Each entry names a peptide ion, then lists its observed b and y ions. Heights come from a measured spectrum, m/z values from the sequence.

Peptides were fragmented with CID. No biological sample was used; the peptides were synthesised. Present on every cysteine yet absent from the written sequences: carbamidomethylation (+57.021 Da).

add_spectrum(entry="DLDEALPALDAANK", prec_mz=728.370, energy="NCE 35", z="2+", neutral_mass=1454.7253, data=[
    (344.145,2,"b3"),
    (403.230,2,"y4"),
    (473.188,2,"b4"),
    (518.257,7,"y5"),
    (544.225,14,"b5"),
    (614.314,3,"y12^2+"),
    (631.341,3,"y6"),
    (657.309,65,"b6"),
    (702.378,2,"y7"),
    (754.362,1,"b7"),
    (799.431,100,"y8"),
    (825.399,2,"b8"),
    (912.515,19,"y9"),
    (938.483,7,"b9"),
    (983.552,8,"y10"),
    (1053.510,1,"b10"),
    (1112.595,2,"y11"),
    (1124.547,1,"b11"),
    (1195.584,2,"b12"),
    (1227.622,2,"y12")
])

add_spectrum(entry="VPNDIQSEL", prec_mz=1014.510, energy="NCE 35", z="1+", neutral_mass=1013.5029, data=[
    (311.171,1,"b3"),
    (426.198,22,"b4"),
    (476.235,7,"y4"),
    (539.282,46,"b5"),
    (589.319,3,"y5"),
    (667.341,71,"b6"),
    (704.346,1,"y6"),
    (754.373,23,"b7"),
    (818.389,5,"y7"),
    (883.416,100,"b8"),
    (915.442,33,"y8")
])

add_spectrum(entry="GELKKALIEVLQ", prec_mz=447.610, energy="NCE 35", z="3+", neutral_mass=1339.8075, data=[
    (147.076,15,"y1"),
    (187.071,1,"b2"),
    (260.160,4,"y2"),
    (300.155,2,"b3"),
    (427.279,3,"b8^2+"),
    (428.250,1,"b4"),
    (491.800,2,"b9^2+"),
    (541.334,37,"b10^2+"),
    (577.879,2,"y10^2+"),
    (597.876,100,"b11^2+"),
    (740.466,1,"b7"),
    (853.551,2,"b8")
])

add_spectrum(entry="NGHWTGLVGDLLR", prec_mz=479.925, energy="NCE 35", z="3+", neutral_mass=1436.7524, data=[
    (175.119,2,"y1"),
    (201.147,1,"y3^2+"),
    (287.171,2,"y5^2+"),
    (288.203,4,"y2"),
    (336.706,28,"y6^2+"),
    (383.685,22,"b7^2+"),
    (393.248,3,"y7^2+"),
    (401.287,6,"y3"),
    (421.758,2,"y8^2+"),
    (433.219,91,"b8^2+"),
    (461.730,24,"b9^2+"),
    (472.282,3,"y9^2+"),
    (516.314,14,"y4"),
    (519.244,5,"b10^2+"),
    (573.336,100,"y5"),
    (575.786,7,"b11^2+"),
    (596.258,5,"b5"),
    (632.328,4,"b12^2+"),
    (633.851,1,"y11^2+"),
    (653.279,22,"b6"),
    (662.362,2,"y12^2+"),
    (672.404,18,"y6"),
    (766.363,39,"b7"),
    (865.432,2,"b8")
])